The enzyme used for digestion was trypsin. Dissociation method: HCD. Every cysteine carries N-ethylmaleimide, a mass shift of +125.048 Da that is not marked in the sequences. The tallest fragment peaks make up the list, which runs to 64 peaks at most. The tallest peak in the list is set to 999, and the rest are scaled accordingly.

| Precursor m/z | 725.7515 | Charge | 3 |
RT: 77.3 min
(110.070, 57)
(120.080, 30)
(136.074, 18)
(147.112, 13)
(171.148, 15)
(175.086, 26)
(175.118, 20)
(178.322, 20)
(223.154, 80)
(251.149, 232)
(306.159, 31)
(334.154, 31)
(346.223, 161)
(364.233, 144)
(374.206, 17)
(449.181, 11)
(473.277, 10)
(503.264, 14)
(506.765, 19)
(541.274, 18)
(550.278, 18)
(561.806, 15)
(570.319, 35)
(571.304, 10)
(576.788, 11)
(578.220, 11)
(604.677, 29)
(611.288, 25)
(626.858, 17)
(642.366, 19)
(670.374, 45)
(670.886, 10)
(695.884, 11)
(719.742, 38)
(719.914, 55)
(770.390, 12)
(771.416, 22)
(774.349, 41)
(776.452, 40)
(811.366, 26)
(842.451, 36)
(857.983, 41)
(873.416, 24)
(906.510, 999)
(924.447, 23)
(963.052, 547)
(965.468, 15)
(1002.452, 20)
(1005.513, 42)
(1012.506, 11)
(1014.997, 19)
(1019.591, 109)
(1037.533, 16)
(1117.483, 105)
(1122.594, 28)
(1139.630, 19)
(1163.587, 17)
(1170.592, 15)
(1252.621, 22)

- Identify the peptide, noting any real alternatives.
  HLLPYLVSLPPAERPAFVR
ID confidence: confident, 99%

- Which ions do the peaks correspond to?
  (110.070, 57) imm. H
(120.080, 30) imm. F
(136.074, 18) imm. Y
(147.112, 13) unknown
(171.148, 15) unknown
(175.086, 26) unknown
(175.118, 20) y1
(178.322, 20) unknown
(223.154, 80) a2
(251.149, 232) b2
(306.159, 31) unknown
(334.154, 31) unknown
(346.223, 161) b3-H2O
(364.233, 144) b3
(374.206, 17) internal LPY
(449.181, 11) unknown
(473.277, 10) internal PYLV
(503.264, 14) unknown
(506.765, 19) unknown
(541.274, 18) unknown
(550.278, 18) unknown
(561.806, 15) y10-NH3 2+
(570.319, 35) y10 2+
(571.304, 10) unknown
(576.788, 11) unknown
(578.220, 11) unknown
(604.677, 29) y16 3+
(611.288, 25) unknown
(626.858, 17) y11 2+
(642.366, 19) y17 3+
(670.374, 45) y12 2+
(670.886, 10) unknown
(695.884, 11) unknown
(719.742, 38) prec-H2O 3+
(719.914, 55) y13 2+
(770.390, 12) unknown
(771.416, 22) unknown
(774.349, 41) unknown
(776.452, 40) y14 2+
(811.366, 26) unknown
(842.451, 36) unknown
(857.983, 41) y15 2+
(873.416, 24) unknown
(906.510, 999) y16 2+
(924.447, 23) unknown
(963.052, 547) y17 2+
(965.468, 15) unknown
(1002.452, 20) unknown
(1005.513, 42) unknown
(1012.506, 11) unknown
(1014.997, 19) unknown
(1019.591, 109) y18 2+
(1037.533, 16) unknown
(1117.483, 105) unknown
(1122.594, 28) y10-NH3
(1139.630, 19) y10
(1163.587, 17) unknown
(1170.592, 15) unknown
(1252.621, 22) unknown